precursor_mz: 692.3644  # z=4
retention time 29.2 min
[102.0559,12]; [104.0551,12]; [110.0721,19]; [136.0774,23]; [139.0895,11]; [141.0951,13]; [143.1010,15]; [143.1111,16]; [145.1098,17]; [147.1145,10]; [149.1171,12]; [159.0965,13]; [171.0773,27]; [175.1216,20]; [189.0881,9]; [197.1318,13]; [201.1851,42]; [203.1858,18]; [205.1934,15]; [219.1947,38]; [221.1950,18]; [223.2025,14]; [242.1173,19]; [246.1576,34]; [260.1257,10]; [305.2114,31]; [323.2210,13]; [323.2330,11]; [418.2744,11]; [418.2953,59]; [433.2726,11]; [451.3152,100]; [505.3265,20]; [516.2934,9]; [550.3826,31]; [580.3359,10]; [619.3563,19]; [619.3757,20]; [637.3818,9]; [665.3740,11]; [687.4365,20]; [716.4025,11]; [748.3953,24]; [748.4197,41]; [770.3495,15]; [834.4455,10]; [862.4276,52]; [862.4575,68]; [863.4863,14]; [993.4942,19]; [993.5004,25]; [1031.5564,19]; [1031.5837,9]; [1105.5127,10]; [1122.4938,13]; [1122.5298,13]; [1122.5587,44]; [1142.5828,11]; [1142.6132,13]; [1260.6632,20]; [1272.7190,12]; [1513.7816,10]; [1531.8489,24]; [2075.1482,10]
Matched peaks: y(1) at 451.3152 | y(2) at 550.3826 | y(3) at 687.4365 | y(6) at 1031.5837 | y(6) 2+ at 516.2934 | y(8) at 1272.7190 | y(11) at 1531.8489 | b(1) at 418.2953 | b(2) at 505.3265 | b(3) at 619.3757 | b(4) at 748.4197 | b(5) at 862.4575 | b(6) at 993.5004 | b(7) at 1122.5298 | y(7)-NH3 at 1142.6132 | y(17)-H2O 2+ at 1122.5587 | b(7)-NH3 at 1105.5127 | internal TS-H2O at 171.0773 | internal TS at 189.0881 | internal TSA at 260.1257 | E immonium at 102.0559 | M immonium at 104.0551 | H immonium at 110.0721 | intact tag at 305.2114
Top candidate: [iTRAQ8plex]-LSNENMEITSALQSEQHVK[iTRAQ8plex] (confidence 99%)
Modifications: an iTRAQ 8-plex tag on the N-terminus and an iTRAQ 8-plex tag on K19
Backbone bonds with an ion: 13 of 18
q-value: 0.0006
Observed mass: 2765.428 Da

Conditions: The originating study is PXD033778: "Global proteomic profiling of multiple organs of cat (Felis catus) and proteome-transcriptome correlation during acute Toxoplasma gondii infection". The sample was obtained from Felis catus. Sample conditions: time: 7 days post-infection. Protease: trypsin. Data acquired on TripleTOF 5600.